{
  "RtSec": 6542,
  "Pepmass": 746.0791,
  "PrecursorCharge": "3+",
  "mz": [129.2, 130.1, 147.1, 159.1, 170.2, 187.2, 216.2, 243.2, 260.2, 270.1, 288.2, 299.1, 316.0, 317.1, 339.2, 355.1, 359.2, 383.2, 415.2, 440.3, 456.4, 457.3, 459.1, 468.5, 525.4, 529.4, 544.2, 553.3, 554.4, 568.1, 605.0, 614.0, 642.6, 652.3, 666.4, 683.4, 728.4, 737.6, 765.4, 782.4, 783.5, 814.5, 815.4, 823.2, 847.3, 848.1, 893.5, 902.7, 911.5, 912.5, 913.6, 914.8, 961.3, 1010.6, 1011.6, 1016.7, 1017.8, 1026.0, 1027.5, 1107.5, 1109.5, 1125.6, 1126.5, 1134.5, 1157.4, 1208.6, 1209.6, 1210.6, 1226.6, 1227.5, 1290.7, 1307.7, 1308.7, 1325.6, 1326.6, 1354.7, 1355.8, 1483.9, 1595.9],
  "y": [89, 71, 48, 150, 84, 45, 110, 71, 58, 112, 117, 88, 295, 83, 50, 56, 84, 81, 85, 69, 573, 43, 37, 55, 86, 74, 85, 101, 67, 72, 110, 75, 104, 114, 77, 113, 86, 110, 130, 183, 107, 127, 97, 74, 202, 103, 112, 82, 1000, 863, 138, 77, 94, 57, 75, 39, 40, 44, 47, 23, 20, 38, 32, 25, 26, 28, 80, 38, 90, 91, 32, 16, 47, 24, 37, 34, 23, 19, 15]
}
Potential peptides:
1) WEVEPLKENTVPGDLGLVLK, probability 99%
Elemental formula: C103H166N24O31
Precursor mass error: +0.2 ppm
Cleavages seen: 15 of 19
Protein's organism: Danio rerio
Observed mass: 2235.215 Da
Order not fixed by the main ion series: W1-E2, L6-K7, G13-D14, G16-L17
Identified fragments: y1-H2O at 129.2; y1 at 147.1; imm W at 159.1; y2-NH3 at 243.2; y2 at 260.2; a2 at 288.2; b2 at 316.0; y3 at 359.2; b3 at 415.2; y9^2 at 456.4; y5 at 529.4; b4 at 544.2; b10-H2O^2 or y12-NH3^2 at 605.0; y6 at 642.6; y8 at 814.5; y16^2 at 847.3; y9-H2O at 893.5; y17-H2O^2 at 902.7; y9 at 911.5; y18^2 at 961.3; y10 at 1010.6; b8 at 1011.6; y19-H2O^2 at 1016.7; b9-H2O at 1107.5; b9 at 1125.6; b9 isotope at 1126.5; b10-NH3 at 1209.6; b10-NH3 isotope at 1210.6; b10 at 1226.6; b11-H2O at 1307.7; b11-NH3 at 1308.7; b11 at 1325.6; y13 at 1354.7; y13 isotope at 1355.8; y15 at 1595.9

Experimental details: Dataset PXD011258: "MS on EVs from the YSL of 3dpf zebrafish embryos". Sample origin: Danio rerio. Experimental condition: material: extracellular vesicles. Digested with trypsin. How were the spectra acquired? On LTQ Orbitrap, using HCD. The fragment scans are low resolution (about ±0.5 m/z).